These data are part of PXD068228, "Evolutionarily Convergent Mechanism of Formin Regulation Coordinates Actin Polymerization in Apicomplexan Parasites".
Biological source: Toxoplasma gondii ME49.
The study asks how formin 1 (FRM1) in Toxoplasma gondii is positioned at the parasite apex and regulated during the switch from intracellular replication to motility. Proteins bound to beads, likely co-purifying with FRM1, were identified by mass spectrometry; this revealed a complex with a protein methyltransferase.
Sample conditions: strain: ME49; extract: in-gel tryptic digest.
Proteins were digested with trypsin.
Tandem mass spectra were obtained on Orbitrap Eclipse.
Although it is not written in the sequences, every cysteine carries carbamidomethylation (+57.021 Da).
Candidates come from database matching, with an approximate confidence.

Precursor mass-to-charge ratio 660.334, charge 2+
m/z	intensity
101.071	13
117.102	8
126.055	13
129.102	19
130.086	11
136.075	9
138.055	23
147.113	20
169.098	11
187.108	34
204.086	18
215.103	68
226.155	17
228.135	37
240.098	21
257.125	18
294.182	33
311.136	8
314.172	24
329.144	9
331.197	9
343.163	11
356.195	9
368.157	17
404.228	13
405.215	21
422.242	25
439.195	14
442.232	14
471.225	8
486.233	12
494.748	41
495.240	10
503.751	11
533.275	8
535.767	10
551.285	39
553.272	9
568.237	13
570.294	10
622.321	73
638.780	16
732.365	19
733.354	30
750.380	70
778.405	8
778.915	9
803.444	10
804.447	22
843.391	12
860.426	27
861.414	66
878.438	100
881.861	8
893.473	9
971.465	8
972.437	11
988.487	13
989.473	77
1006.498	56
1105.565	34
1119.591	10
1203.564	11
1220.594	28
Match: VDVQQQAEQFK
Est. probability: 0.99
Modified residues: none | Intensity explained: 77% | Bonds covered: 10 of 10 | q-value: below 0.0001
Peak identities:
101.071	13	Q immonium
117.102	8	unassigned
126.055	13	unassigned
129.102	19	y1-H2O
130.086	11	y1-NH3
136.075	9	unassigned
138.055	23	unassigned
147.113	20	y1
169.098	11	unassigned
187.108	34	a2
204.086	18	unassigned
215.103	68	b2
226.155	17	unassigned
228.135	37	int. VQ
240.098	21	unassigned
257.125	18	int. QQ
294.182	33	y2
311.136	8	int. QAE-H2O
314.172	24	b3
329.144	9	int. QAE
331.197	9	unassigned
343.163	11	int. DVQ
356.195	9	int. VQQ
368.157	17	unassigned
404.228	13	y3-H2O
405.215	21	y3-NH3
422.242	25	y3
439.195	14	unassigned
442.232	14	b4
471.225	8	int. DVQQ
486.233	12	unassigned
494.748	41	y8-H2O++
495.240	10	y8-NH3++
503.751	11	y8++
533.275	8	y4-H2O
535.767	10	unassigned
551.285	39	y4
553.272	9	unassigned
568.237	13	unassigned
570.294	10	b5
622.321	73	y5
638.780	16	unassigned
732.365	19	y6-H2O
733.354	30	y6-NH3
750.380	70	y6
778.405	8	unassigned
778.915	9	unassigned
803.444	10	unassigned
804.447	22	unassigned
843.391	12	unassigned
860.426	27	y7-H2O
861.414	66	y7-NH3
878.438	100	y7
881.861	8	unassigned
893.473	9	unassigned
971.465	8	unassigned
972.437	11	unassigned
988.487	13	y8-H2O
989.473	77	y8-NH3
1006.498	56	y8
1105.565	34	y9
1119.591	10	unassigned
1203.564	11	y10-NH3
1220.594	28	y10